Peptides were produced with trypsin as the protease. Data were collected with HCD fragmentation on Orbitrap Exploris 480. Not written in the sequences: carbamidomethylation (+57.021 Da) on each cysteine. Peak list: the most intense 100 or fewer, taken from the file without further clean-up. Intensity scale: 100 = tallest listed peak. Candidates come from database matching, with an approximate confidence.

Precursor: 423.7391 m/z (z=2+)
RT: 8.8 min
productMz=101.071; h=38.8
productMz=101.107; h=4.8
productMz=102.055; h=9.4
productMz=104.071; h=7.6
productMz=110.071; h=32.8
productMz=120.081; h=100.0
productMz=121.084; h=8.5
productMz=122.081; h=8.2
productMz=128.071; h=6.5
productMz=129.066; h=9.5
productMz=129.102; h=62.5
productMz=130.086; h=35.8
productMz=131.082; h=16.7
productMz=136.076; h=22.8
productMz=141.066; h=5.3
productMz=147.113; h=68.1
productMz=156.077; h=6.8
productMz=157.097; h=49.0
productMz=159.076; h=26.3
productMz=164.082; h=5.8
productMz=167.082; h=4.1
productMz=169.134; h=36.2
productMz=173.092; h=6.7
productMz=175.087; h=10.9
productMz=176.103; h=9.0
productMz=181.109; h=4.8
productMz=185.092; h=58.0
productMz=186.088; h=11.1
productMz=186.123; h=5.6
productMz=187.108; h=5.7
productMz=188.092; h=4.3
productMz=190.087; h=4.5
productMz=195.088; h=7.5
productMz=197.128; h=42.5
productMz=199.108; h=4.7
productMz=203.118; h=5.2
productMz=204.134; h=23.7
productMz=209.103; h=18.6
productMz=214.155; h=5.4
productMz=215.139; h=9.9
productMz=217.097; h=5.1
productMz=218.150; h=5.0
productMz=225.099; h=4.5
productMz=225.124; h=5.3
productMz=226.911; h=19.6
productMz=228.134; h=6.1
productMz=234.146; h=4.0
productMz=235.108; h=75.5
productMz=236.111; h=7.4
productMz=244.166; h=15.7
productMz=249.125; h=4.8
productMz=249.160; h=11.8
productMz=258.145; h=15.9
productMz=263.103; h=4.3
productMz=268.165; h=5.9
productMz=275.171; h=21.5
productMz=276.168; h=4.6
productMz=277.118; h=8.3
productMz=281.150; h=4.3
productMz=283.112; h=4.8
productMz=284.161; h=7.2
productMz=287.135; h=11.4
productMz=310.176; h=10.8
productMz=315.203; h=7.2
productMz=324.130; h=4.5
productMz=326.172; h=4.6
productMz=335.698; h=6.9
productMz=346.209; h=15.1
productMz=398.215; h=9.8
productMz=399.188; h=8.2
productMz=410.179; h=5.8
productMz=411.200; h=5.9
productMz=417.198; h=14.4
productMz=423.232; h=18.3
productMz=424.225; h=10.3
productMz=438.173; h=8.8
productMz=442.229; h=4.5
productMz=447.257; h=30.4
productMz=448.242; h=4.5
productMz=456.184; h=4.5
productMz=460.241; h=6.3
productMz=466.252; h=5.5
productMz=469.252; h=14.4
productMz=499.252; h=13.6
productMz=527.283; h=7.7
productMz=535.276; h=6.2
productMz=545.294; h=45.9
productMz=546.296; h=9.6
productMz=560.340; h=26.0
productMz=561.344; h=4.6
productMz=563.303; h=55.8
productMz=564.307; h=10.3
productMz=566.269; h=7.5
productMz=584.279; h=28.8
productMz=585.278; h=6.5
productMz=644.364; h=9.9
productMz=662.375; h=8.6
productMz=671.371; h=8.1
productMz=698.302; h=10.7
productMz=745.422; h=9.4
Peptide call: TGQITAAGK
Match probability: 0.99
Mods: none
Monoisotopic mass: 845.4607 Da
Precursor mass error: +3.5 ppm
Intensity explained: 29%
Observed mass: 845.464 Da
Ions assigned:
147.113 → y1
204.134 → y2
275.171 → y3
346.209 → y4
447.257 → y5
560.340 → y6
745.422 → y8
159.076 → b2
287.135 → b3
129.102 → y1-H2O
130.086 → y1-NH3
186.123 → y2-H2O
187.108 → y2-NH3
258.145 → y3-NH3
671.371 → y7-NH3
335.698 → y7-H2O++
141.066 → b2-H2O
131.082 → a2
101.071 → immonium Q
101.107 → immonium K
561.344 → y6 13C